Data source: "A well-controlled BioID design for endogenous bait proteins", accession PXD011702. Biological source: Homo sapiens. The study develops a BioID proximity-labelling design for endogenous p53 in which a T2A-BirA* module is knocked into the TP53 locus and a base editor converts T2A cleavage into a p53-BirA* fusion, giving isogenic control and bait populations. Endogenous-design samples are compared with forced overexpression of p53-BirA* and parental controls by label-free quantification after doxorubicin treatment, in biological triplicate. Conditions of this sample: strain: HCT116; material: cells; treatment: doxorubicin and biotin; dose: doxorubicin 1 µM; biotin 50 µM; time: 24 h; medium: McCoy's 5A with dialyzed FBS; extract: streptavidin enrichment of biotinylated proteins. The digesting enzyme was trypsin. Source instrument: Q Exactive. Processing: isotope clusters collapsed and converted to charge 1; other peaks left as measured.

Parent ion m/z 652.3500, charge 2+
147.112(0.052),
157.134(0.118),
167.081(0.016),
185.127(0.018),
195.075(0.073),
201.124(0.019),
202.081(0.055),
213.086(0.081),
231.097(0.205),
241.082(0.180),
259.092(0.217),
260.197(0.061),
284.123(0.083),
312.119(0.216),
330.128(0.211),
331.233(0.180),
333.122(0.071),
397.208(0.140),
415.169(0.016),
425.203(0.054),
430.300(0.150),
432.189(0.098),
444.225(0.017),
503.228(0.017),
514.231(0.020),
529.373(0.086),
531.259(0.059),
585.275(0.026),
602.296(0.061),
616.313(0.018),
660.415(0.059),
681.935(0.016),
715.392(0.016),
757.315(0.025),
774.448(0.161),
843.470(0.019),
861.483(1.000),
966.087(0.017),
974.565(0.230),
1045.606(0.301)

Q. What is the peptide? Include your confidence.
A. EEAISNMVVALK, almost certain

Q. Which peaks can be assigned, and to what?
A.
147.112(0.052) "y1",
157.134(0.118) "internal AI-CO",
167.081(0.016) "?",
185.127(0.018) "internal AI",
195.075(0.073) "?",
201.124(0.019) "internal IS",
202.081(0.055) "internal SN",
213.086(0.081) "?",
231.097(0.205) "a2",
241.082(0.180) "b2-H2O",
259.092(0.217) "b2",
260.197(0.061) "y2",
284.123(0.083) "?",
312.119(0.216) "b3-H2O",
330.128(0.211) "b3",
331.233(0.180) "y3",
333.122(0.071) "internal SNM",
397.208(0.140) "?",
415.169(0.016) "?",
425.203(0.054) "b4-H2O",
430.300(0.150) "y4",
432.189(0.098) "internal SNMV",
444.225(0.017) "internal NMVV",
503.228(0.017) "?",
514.231(0.020) "?",
529.373(0.086) "y5",
531.259(0.059) "?",
585.275(0.026) "?",
602.296(0.061) "?",
616.313(0.018) "?",
660.415(0.059) "y6",
681.935(0.016) "?",
715.392(0.016) "?",
757.315(0.025) "b7-H2O",
774.448(0.161) "y7",
843.470(0.019) "y8-H2O",
861.483(1.000) "y8",
966.087(0.017) "?",
974.565(0.230) "y9",
1045.606(0.301) "y10"

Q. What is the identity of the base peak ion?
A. The identity of the m/z 861.483 peak is y8: the last 8 residues (SNMVVALK), charge 1+.

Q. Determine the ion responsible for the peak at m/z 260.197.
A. m/z 260.197: y2, the last 2 residues (LK), charge 1+.

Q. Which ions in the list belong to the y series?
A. y1, y2, y3, y4, y5, y6, y7, y8, y9 and y10.